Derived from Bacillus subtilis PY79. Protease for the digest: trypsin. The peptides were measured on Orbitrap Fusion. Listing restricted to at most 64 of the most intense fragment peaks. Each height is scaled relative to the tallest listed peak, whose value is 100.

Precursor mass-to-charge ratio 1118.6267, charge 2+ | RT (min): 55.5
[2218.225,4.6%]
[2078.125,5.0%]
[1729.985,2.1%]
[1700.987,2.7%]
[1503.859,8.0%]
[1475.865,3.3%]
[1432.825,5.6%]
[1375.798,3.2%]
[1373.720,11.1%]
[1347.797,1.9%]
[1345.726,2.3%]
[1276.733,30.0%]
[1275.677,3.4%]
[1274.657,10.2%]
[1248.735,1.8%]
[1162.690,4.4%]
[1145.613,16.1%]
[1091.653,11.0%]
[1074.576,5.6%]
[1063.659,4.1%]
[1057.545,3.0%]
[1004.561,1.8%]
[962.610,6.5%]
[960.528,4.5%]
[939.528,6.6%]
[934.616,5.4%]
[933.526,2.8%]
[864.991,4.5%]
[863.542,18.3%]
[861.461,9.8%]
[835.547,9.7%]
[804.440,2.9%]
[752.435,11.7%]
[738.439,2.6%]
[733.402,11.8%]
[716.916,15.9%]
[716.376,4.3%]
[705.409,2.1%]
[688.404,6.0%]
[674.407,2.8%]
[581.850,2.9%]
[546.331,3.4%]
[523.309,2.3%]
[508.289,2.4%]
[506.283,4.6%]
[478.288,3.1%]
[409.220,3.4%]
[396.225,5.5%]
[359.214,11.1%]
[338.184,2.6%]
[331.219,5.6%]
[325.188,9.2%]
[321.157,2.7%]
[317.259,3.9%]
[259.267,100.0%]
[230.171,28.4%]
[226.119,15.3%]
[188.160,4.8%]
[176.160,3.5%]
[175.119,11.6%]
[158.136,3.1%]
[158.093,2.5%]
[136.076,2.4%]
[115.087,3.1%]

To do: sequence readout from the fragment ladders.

The precursor ion (m/z 1118.6267, charge 2+) has a neutral mass of 2235.239 Da.

In the y series, reading runs from the C-terminus and begins at water plus a proton (19.018):
y1 175.119: +156.101 = R
y2 338.184: +163.065 = Y
y3 409.220: +71.036 = A
y4 508.289: +99.069 = V
y6 733.402: +225.113 = a gap (could be P + Q, in either order)
y7 804.440: +71.038 = A
y8 861.461: +57.021 = G
y9 960.528: +99.067 = V
y10 1074.576: +114.048 = N
y11 1145.613: +71.037 = A
y12 1274.657: +129.044 = E
y13 1373.720: +99.063 = V
Step from the final y ion to the whole peptide (MH+): 862.53 = residues not identified by this step

b series, N-terminal residue first, counted from a proton (1.007):
b1 359.214: +358.207 = E with the terminal +229.16
b2 506.283: +147.069 = F
b3 863.542: +357.259 = K(+229.16)
b4 962.610: +99.068 = V
b5 1091.653: +129.043 = E
b6 1162.690: +71.037 = A
b7 1276.733: +114.043 = N
b8 1375.798: +99.065 = V
b9 1432.825: +57.027 = G
b10 1503.859: +71.034 = A

Together the steps give [TMT6plex]-EFK[TMT6plex]VEANVGA[gap 225.113]VAYR, with each open stretch written as its mass.

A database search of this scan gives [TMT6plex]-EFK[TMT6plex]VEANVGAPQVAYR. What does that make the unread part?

- PQ: calculated 225.111, observed 225.113
Total: 2235.242 Da calculated, 2235.239 Da from the precursor.

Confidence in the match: 99%
Peak annotations: 136.076: immonium Y; 158.093: y1-NH3; 175.119: y1; 226.119: PQ internal; 230.171: tag ion; 321.157: y2-NH3; 325.188: PQV internal; 331.219: a1; 338.184: y2; 359.214: b1; 396.225: APQV internal; 409.220: y3; 478.288: a2; 506.283: b2; 508.289: y4; 688.404: b8++; 716.376: y6-NH3; 716.916: b9++; 733.402: y6; 752.435: b10++; 804.440: y7; 835.547: a3; 861.461: y8; 863.542: b3; 864.991: b12++; 934.616: a4; 939.528: y15++; 960.528: y9; 962.610: b4; 1057.545: y10-NH3; 1063.659: a5; 1074.576: y10; 1091.653: b5; 1145.613: y11; 1162.690: b6; 1248.735: a7; 1274.657: y12; 1276.733: b7; 1373.720: y13; 1375.798: b8; 1432.825: b9; 1475.865: a10; 1503.859: b10